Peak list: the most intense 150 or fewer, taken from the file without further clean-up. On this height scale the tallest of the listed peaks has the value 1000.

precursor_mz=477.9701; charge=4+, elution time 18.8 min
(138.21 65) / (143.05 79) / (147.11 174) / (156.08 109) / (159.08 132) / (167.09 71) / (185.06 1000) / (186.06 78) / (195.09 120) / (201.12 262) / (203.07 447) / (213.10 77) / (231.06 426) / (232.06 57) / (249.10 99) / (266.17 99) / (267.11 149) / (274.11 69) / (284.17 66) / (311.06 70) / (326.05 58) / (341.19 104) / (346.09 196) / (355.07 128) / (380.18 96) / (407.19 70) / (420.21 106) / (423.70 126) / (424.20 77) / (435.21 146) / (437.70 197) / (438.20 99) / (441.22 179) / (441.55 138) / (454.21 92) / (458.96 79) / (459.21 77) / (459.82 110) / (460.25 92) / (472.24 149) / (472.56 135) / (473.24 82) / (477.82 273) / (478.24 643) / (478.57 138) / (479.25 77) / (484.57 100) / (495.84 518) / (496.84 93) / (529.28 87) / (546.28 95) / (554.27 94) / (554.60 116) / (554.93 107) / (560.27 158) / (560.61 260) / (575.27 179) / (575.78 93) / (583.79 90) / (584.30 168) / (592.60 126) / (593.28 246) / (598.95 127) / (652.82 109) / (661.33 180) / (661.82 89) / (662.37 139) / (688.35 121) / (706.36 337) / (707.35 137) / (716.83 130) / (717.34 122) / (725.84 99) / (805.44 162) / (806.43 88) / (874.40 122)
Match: DDDLEHQGGHVLDHGHK
Confidence: very high
PTMs: none; Molecular formula: C79H117N27O29; Calculated mass: 1907.8511 Da; Error: +0.1 ppm; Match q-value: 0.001; Observed mass: 1907.851 Da
Explained peaks: 147.11 is y1 | 284.17 is y2 | 341.19 is y3 | 593.28 is y5 | 706.36 is y6 | 805.44 is y7 | 661.33 is y12++ | 441.22 is y12+++ | 725.84 is y13++ | 560.27 is y15+++ | 231.06 is b2 | 346.09 is b3 | 575.27 is y5-H2O | 688.35 is y6-H2O | 583.79 is y11-H2O++ | 584.30 is y11-NH3++ | 652.82 is y12-NH3++ | 716.83 is y13-H2O++ | 203.07 is a2 | 441.55 is y12+++ isotope | 717.34 is y13-H2O++ isotope | 806.43 is y7 isotope

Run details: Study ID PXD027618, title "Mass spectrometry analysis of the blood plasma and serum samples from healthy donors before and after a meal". Sample species: Homo sapiens. Sample conditions: material: blood serum; clinical group: healthy; extract: endogenous peptides (below 10 kDa ultrafiltrate, C18 desalted). The samples were not digested with a protease. Acquisition was done on Q Exactive HF.